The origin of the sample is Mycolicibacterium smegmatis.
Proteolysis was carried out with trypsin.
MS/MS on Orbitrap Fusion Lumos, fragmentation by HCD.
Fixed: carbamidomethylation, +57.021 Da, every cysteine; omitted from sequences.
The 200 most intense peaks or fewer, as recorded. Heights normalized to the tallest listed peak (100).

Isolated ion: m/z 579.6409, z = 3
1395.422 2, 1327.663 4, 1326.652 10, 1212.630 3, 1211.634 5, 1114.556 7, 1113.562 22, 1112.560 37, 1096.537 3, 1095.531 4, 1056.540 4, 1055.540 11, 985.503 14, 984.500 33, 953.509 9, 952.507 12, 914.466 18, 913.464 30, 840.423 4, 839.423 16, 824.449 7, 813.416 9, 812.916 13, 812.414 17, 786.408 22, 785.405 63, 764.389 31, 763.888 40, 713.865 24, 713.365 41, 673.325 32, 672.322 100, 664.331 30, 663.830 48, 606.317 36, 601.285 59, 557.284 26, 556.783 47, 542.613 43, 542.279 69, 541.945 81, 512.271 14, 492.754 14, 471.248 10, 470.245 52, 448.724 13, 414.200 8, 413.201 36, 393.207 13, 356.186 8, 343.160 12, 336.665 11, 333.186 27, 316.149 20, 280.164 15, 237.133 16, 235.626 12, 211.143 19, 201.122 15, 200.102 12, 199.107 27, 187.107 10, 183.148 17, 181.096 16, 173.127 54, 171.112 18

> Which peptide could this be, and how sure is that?
IPTVDVGAAQLAMHSAR
Reliability: 99%

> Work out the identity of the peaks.
333.186 -> y3 | 470.245 -> y4 | 235.626 -> y4(2+) | 601.285 -> y5 | 672.322 -> y6 | 336.665 -> y6(2+) | 785.405 -> y7 | 393.207 -> y7(2+) | 913.464 -> y8 | 984.500 -> y9 | 492.754 -> y9(2+) | 1055.540 -> y10 | 1112.560 -> y11 | 556.783 -> y11(2+) | 1211.634 -> y12 | 606.317 -> y12(2+) | 1326.652 -> y13 | 663.830 -> y13(2+) | 713.365 -> y14(2+) | 763.888 -> y15(2+) | 812.414 -> y16(2+) | 541.945 -> y16(3+) | 211.143 -> b2 | 824.449 -> b9 | 952.507 -> b10 | 448.724 -> y8-NH3(2+) | 1095.531 -> y11-NH3 | 183.148 -> a2 | 171.112 -> int. PT-CO | 173.127 -> int. TV-CO | 181.096 -> int. PT-H2O | 199.107 -> int. PT | 200.102 -> int. AQ | 201.122 -> int. TV | 316.149 -> int. TVD | 343.160 -> int. DVGA | 413.201 -> int. PTVD | 512.271 -> int. PTVDV | 471.248 -> y4 iso1 | 542.279 -> y16(3+) iso1 | 542.613 -> y16(3+) iso2 | 557.284 -> y11(2+) iso1 | 664.331 -> y13(2+) iso1 | 673.325 -> y6 iso1 | 713.865 -> y14(2+) iso1 | 764.389 -> y15(2+) iso1 | 786.408 -> y7 iso1 | 812.916 -> y16(2+) iso1 | 813.416 -> y16(2+) iso2 | 914.466 -> y8 iso1 | 953.509 -> b10 iso1 | 985.503 -> y9 iso1 | 1056.540 -> y10 iso1 | 1096.537 -> y11-NH3 iso1 | 1113.562 -> y11 iso1 | 1114.556 -> y11 iso2 | 1212.630 -> y12 iso1 | 1327.663 -> y13 iso1